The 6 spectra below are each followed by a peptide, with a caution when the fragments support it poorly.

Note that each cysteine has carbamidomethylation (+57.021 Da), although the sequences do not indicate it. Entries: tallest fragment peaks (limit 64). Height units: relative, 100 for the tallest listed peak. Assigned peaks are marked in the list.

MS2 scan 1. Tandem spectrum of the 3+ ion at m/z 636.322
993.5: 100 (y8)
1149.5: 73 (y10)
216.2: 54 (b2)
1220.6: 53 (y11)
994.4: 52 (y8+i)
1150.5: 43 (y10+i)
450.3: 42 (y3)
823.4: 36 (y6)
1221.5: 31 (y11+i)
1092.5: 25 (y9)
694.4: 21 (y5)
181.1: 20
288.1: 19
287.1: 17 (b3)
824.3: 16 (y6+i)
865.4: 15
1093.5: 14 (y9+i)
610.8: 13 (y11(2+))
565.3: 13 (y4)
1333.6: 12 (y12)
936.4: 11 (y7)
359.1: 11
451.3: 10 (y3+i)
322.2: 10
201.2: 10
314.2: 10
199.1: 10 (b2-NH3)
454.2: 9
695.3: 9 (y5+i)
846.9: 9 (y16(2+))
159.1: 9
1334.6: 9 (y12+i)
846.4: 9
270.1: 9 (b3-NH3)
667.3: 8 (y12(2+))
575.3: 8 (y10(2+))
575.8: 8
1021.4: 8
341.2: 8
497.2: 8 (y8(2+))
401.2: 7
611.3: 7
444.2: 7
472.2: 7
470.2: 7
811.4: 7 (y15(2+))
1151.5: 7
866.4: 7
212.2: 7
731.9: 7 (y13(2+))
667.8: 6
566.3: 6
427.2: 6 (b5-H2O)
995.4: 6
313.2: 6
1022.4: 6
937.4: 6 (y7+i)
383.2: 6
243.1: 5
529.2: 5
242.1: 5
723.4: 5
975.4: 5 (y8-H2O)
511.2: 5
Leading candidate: SQASAELAGVGLEEDFRK
Reliability: 0.99
Elemental formula: C81H131N23O30
Monoisotopic mass: 1905.9432 Da
Share of listed intensity explained: 74%
Protein: Phage shock protein A, PspA (Tery_4081, Q10XD4)
Protein positions: 182-199
Protein's organism: Trichodesmium erythraeum
Observed mass: 1905.944 Da
Order not shown by the fragments: S1-Q2, S4-A5, F16-K18

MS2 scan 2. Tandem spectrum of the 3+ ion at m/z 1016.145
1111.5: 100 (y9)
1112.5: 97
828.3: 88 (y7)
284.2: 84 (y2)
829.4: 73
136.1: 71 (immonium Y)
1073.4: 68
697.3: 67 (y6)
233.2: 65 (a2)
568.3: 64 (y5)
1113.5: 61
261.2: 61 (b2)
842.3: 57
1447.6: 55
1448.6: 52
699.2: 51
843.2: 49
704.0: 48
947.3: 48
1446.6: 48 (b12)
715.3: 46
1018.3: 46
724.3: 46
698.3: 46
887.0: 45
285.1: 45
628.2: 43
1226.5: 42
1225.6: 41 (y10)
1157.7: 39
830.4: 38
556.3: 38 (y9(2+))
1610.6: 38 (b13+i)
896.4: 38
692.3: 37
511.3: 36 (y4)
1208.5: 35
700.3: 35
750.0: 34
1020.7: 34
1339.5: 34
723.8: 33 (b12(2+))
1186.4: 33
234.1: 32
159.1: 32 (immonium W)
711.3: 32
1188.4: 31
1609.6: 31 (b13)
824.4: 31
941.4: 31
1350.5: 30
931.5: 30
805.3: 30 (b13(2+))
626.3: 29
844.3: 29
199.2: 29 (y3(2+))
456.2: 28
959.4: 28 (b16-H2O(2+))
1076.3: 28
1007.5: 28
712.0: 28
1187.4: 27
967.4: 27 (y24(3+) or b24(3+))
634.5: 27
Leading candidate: FLLCAPDHYDVDYVINPWMEGNIHK
Reliability: 0.90
Elemental formula: C140H200N34O39S2
Monoisotopic mass: 3045.4153 Da
Share of listed intensity explained: 36%
Protein: ornithine cyclodeaminase (Tery_4659, Q10VU6)
Protein positions: 7-31
Protein's organism: Trichodesmium erythraeum
Observed mass: 3045.413 Da
Order not shown by the fragments: F1-L2, L3-D12, V14-I15, P17-W18, H24-K25

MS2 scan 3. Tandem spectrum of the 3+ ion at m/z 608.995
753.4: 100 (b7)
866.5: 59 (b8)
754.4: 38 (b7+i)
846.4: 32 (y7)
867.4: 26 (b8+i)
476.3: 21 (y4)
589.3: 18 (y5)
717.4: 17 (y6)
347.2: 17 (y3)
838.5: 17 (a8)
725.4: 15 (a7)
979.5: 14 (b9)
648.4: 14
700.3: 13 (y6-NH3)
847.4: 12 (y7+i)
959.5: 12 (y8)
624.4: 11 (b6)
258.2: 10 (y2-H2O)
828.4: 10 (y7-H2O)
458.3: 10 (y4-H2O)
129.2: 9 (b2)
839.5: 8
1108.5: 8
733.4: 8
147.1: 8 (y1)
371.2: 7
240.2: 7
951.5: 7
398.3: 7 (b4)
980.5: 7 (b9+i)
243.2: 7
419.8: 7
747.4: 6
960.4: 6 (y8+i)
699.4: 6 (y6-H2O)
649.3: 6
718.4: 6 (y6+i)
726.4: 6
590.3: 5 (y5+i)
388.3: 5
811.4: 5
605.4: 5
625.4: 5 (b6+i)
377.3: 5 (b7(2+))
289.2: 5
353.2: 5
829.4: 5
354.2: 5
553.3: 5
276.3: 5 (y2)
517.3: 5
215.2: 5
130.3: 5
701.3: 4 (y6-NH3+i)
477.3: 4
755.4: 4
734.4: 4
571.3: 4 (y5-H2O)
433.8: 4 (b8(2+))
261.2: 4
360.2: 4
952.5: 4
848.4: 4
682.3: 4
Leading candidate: AGLRPEEILEQIEAEK
Reliability: 0.99
Elemental formula: C79H133N21O28
Monoisotopic mass: 1823.9629 Da
Share of listed intensity explained: 75%
Protein: NAD(P)H-quinone oxidoreductase subunit I (ndhI, Q115G6)
Protein positions: 181-196
Protein's organism: Trichodesmium erythraeum
Observed mass: 1823.963 Da
Order not shown by the fragments: A1-G2, L3-R4, P5-E6

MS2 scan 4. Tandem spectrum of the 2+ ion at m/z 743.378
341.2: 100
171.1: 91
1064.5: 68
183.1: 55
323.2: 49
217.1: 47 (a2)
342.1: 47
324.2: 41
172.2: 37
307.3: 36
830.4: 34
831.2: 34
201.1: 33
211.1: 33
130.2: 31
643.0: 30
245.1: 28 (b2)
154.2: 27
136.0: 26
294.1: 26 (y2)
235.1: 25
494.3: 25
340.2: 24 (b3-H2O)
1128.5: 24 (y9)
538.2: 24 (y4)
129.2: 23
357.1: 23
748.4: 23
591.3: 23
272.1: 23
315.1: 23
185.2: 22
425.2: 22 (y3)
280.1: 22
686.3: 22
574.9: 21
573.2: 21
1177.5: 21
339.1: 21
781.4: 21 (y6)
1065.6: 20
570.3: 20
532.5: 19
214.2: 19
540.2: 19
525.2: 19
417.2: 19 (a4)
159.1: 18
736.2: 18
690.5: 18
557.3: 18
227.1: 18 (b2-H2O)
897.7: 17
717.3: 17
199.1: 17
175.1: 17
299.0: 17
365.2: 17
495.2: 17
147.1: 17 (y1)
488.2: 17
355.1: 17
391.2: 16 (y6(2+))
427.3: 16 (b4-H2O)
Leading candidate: FPLSFLNELMM(+15.99)K
Reliability: 0.85
Other contenders: FPLSFLNELM(+15.99)MK (0.05)
Elemental formula: C69H108N14O18S2
Monoisotopic mass: 1484.7407 Da
Share of listed intensity explained: 17%
Protein: Aspartyl/Asparaginyl beta-hydroxylase (Tery_1078, Q116X7)
Protein positions: 217-228
Protein's organism: Trichodesmium erythraeum
Observed mass: 1484.741 Da
Order not shown by the fragments: F1-P2, S4-L6, N7-E8

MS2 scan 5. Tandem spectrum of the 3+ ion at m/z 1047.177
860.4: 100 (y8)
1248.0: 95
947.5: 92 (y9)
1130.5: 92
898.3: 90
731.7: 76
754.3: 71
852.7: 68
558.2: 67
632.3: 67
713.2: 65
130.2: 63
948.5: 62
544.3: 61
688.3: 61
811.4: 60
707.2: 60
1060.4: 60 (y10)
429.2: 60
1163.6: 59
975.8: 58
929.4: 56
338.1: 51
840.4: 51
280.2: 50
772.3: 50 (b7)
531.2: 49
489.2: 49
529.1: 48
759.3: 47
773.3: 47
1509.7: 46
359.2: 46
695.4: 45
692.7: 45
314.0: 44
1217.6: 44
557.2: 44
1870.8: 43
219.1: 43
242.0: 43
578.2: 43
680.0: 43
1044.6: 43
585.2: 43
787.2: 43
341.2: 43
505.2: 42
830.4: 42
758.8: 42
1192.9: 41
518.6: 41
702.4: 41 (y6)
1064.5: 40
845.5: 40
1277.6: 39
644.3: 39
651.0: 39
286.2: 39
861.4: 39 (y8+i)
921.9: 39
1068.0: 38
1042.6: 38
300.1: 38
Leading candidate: LTEDAIELTEEMAELDEM(+15.99)LSGTLSELIK
Reliability: 0.45
Other contenders: LTEDAIELTEEM(+15.99)AELDEMLSGTLSELIK (0.40)
Protein: Probable cytosol aminopeptidase (pepA, Q11A96)
Protein positions: 29-56
Protein's organism: Trichodesmium erythraeum
Observed mass: 3138.509 Da

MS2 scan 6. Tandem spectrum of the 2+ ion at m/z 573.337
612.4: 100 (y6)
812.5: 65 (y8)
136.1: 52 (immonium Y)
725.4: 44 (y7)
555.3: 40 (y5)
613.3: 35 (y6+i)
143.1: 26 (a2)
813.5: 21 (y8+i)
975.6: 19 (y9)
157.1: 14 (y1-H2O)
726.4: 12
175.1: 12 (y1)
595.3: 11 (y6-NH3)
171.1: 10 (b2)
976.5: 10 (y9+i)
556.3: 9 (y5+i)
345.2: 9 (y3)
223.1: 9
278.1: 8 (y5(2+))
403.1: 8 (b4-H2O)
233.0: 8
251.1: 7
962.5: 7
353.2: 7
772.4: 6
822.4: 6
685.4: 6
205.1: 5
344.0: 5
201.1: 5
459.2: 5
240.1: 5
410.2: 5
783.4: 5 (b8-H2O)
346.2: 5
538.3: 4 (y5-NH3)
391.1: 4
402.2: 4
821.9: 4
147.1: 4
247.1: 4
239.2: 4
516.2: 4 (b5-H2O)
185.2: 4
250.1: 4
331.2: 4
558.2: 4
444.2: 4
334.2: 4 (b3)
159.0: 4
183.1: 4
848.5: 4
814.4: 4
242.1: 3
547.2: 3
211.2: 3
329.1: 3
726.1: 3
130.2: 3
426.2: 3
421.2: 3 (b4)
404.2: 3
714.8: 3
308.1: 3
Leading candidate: GLYSLGPLGLR
Reliability: 0.99
Elemental formula: C53H88N14O14
Monoisotopic mass: 1144.6604 Da
Share of listed intensity explained: 73%
Protein: Fumarate reductase iron-sulfur subunit (Tery_3726, Q10Y92)
Protein positions: 297-307
Protein's organism: Trichodesmium erythraeum
Observed mass: 1144.659 Da
Order not shown by the fragments: G1-L2, P7-L8, G9-L10

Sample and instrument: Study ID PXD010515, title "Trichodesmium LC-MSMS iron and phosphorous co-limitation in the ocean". Species of origin: Trichodesmium erythraeum IMS101. Recorded for this sample: strain: IMS101. Proteolysis: trypsin. Note that the instrument was Orbitrap Fusion. Fragment m/z values are accurate only to about 0.5.